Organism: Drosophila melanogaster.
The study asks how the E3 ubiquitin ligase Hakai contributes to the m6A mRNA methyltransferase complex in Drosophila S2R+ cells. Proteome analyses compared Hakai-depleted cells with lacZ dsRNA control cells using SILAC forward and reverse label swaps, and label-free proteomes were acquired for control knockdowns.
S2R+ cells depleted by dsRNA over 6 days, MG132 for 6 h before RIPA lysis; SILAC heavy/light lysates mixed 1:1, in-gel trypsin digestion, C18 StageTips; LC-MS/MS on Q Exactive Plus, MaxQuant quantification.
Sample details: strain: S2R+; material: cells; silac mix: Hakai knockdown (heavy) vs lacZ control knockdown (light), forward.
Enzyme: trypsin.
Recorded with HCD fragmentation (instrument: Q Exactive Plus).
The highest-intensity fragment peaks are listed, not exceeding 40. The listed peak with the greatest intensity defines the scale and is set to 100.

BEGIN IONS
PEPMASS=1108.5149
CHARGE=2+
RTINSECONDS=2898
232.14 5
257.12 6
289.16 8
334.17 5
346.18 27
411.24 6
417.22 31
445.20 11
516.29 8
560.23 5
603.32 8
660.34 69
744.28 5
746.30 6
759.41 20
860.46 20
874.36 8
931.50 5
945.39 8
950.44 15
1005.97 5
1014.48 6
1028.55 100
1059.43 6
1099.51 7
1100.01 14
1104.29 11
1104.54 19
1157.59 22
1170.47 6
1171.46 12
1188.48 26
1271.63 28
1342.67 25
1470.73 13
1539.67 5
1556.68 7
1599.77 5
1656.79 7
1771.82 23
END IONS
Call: TSQQN(+0.98)GEQANEPATVGSVAGGGR
Assignment confidence: 99%
PTMs: deamidation on N5
Theoretical neutral mass: 2215.0101 Da
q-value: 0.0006
Protein match: histidine--tRNA ligase (HisRS, Q8IQX8)
Species: Drosophila melanogaster
Measured neutral mass: 2215.015 Da
Peak assignments: 232.14 is y2 | 257.12 is int(QQ) | 289.16 is y3 | 346.18 is y4 | 417.22 is y5 | 445.20 is b4 | 516.29 is y6 | 560.23 is b5 | 603.32 is y7 | 660.34 is y8 | 746.30 is b7 | 759.41 is y9 | 860.46 is y10 | 874.36 is b8 | 931.50 is y11 | 945.39 is b9 | 950.44 is y20(2+) | 1005.97 is y21-NH3(2+) | 1014.48 is y21(2+) | 1028.55 is y12 | 1059.43 is b10 | 1099.51 is precursor-H2O(2+) | 1100.01 is precursor-NH3(2+) | 1157.59 is y13 | 1170.47 is b11-H2O | 1171.46 is b11-NH3 | 1188.48 is b11 | 1271.63 is y14 | 1342.67 is y15 | 1470.73 is y16 | 1539.67 is b15-NH3 | 1556.68 is b15 | 1599.77 is y17 | 1656.79 is y18 | 1771.82 is y19